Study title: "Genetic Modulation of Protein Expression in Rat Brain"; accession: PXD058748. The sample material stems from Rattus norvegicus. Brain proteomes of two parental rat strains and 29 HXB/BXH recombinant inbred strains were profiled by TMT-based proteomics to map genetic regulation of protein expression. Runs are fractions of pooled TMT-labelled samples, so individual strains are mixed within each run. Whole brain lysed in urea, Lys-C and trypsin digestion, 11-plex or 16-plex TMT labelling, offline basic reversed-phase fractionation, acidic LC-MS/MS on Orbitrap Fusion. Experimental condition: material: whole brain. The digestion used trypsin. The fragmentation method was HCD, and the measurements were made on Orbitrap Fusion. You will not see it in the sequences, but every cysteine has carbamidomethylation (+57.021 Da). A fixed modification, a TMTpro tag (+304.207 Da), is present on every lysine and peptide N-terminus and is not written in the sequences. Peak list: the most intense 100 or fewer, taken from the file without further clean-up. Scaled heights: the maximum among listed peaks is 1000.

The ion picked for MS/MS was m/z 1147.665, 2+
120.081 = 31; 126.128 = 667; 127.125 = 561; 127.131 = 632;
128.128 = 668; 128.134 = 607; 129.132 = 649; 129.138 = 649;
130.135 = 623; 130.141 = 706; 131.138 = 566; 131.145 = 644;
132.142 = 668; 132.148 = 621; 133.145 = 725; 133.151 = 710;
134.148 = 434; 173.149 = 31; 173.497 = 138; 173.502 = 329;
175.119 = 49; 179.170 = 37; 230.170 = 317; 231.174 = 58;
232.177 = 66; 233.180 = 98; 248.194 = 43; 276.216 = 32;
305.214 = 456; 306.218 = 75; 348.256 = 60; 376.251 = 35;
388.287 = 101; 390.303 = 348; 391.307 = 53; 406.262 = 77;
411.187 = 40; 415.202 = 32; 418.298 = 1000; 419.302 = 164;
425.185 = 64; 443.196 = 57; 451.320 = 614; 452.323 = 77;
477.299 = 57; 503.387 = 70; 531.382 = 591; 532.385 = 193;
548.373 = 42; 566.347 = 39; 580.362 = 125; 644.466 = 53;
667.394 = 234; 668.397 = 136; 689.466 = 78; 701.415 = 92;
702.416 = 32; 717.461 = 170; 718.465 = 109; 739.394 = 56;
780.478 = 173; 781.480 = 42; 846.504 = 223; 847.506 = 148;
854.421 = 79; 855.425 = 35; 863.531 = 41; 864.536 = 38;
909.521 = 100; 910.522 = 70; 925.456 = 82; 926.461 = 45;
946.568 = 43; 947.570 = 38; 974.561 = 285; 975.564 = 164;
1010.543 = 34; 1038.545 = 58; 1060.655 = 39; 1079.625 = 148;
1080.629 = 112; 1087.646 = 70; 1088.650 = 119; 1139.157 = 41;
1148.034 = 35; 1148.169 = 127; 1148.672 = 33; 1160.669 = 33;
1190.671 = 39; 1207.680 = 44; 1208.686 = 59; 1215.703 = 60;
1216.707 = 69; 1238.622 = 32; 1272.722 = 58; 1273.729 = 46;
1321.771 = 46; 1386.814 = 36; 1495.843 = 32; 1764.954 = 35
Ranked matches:
1. LLWEQLQGLELSEK | very strong, 99%
Molecular formula: C93[13C]14H174N20[15N]4O30
Theoretical neutral mass: 2293.3179 Da
Matched intensity: 84%
Cleavages seen: 13 of 13
Protein match: GRIP1 associated protein 1 (Gripap1, A0A8I6ARM9)
Protein positions: 201-214
Precursor neutral mass: 2293.315 Da
Order not fixed by the main ion series: none
Annotation: {"451.320": "y1", "580.362": "y2", "667.394": "y3", "780.478": "y4", "909.521": "y5", "1079.625": "y7", "1207.680": "y8", "418.298": "b1", "531.382": "b2", "717.461": "b3", "846.504": "b4", "974.561": "b5", "1087.646": "b6", "1215.703": "b7", "1272.722": "b8", "390.303": "a1", "503.387": "a2", "689.466": "a3", "946.568": "a5", "1139.157": "parent-NH3++", "305.214": "tag ion", "126.128": "reporter", "127.125": "reporter", "127.131": "reporter", "128.128": "reporter", "128.134": "reporter", "129.132": "reporter", "129.138": "reporter", "130.135": "reporter", "130.141": "reporter", "131.138": "reporter", "131.145": "reporter", "132.142": "reporter", "132.148": "reporter", "133.145": "reporter", "133.151": "reporter", "134.148": "reporter", "306.218": "tag ion isotope", "391.307": "a1 isotope", "419.302": "b1 isotope", "452.323": "y1 isotope", "532.385": "b2 isotope", "668.397": "y3 isotope", "718.465": "b3 isotope", "781.480": "y4 isotope", "847.506": "b4 isotope", "910.522": "y5 isotope", "947.570": "a5 isotope", "975.564": "b5 isotope", "1080.629": "y7 isotope", "1208.686": "y8 isotope", "1216.707": "b7 isotope", "1273.729": "b8 isotope"}